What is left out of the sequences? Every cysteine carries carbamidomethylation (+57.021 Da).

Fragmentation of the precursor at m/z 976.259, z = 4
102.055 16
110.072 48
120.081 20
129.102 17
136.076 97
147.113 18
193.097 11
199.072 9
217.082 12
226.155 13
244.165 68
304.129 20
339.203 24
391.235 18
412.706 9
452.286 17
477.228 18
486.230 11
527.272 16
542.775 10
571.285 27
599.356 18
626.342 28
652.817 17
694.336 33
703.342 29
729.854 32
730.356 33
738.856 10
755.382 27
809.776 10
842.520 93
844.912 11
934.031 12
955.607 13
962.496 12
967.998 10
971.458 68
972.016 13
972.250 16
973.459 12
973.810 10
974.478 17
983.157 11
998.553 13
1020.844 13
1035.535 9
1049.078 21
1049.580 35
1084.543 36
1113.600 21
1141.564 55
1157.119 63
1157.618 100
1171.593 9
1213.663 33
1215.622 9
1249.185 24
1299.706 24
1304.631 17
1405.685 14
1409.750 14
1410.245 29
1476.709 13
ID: RSPWVESEIGYTALSETESPRLFSSHLPIQLFPK
Posterior probability: 0.99
Elemental formula: C179H273N45O53 | Intensity explained: 90% | Protein match: Sulfotransferase 2A1 (SULT2A1, Q06520) | Observed mass: 3901.007 Da | Stretches of unproven order: R1-W4, S7-E8, S19-H26, P28-L31
Assigned peaks: 102.06 [immonium E] | 110.07 [immonium H] | 120.08 [immonium F] | 129.10 [y1-H2O] | 136.08 [immonium Y] | 147.11 [y1] | 199.07 [internal ES-H2O] | 217.08 [internal ES] | 226.16 [y2-H2O] | 244.17 [y2] | 339.20 [internal PIQ] | 391.24 [y3] | 412.71 [b7-H2O 2+] | 452.29 [internal LPIQ] | 477.23 [b8-H2O 2+] | 486.23 [b8 2+] | 527.27 [b4] | 542.78 [b9 2+] | 571.29 [b10 2+] | 599.36 [internal PIQLF] | 626.34 [b5] | 652.82 [b11 2+] | 694.34 [b12-H2O 2+] | 703.34 [b12 2+] | 729.85 [b13-H2O 2+] | 730.36 [b13-NH3 2+] | 738.86 [b13 2+] | 755.38 [b6] | 842.52 [y7] | 934.03 [y16 2+] | 955.61 [y8] | 971.46 [b8] | 972.02 [prec-NH3 4+] | 983.16 [b26 3+] | 998.55 [y17 2+] | 1020.84 [b27 3+] | 1049.08 [y18 2+] | 1049.58 [y18 2+ isotope] | 1084.54 [b9] | 1113.60 [y19 2+] | 1141.56 [b10] | 1157.12 [y20 2+] | 1157.62 [y20 2+ isotope] | 1213.66 [y21 2+] | 1249.19 [y22 2+] | 1299.71 [y23 2+] | 1304.63 [b11] | 1405.69 [b12] | 1409.75 [y25 2+] | 1410.25 [y25 2+ isotope] | 1476.71 [b13]

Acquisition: Species of origin: Homo sapiens. The peptide ions were fragmented by HCD.